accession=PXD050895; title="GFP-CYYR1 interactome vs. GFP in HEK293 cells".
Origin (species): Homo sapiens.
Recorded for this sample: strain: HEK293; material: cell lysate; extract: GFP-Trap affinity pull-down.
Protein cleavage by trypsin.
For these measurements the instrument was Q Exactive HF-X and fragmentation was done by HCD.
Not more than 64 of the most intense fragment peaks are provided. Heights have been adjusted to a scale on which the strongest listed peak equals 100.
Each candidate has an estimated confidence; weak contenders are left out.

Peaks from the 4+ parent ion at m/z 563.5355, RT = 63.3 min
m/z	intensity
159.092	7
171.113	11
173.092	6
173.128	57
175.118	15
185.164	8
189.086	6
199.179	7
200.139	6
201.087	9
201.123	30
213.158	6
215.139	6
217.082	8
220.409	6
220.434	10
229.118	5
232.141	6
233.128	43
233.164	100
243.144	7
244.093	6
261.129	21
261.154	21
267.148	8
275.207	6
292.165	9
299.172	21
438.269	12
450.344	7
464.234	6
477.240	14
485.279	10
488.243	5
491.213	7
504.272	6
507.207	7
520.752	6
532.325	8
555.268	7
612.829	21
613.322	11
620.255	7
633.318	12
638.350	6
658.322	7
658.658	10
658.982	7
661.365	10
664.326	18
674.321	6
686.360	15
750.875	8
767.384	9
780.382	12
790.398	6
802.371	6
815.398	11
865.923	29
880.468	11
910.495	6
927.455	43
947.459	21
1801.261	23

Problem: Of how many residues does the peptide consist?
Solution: 18 residues.

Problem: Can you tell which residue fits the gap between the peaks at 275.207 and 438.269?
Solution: Difference 163.062, in line with tyrosine (Y) (residue mass 163.063).

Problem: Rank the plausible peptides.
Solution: FIPYTEEFSEKLEAEYKK, probability 0.99

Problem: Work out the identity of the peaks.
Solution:
275.207: y2
438.269: y3
638.350: y5
767.384: y6
880.468: y7
612.829: y10^2
686.360: y11^2
750.875: y12^2
815.398: y13^2
865.923: y14^2
947.459: y15^2
664.326: y16^3
233.164: a2
491.213: internal PYTE
507.207: internal TEEF
620.255: internal PYTEE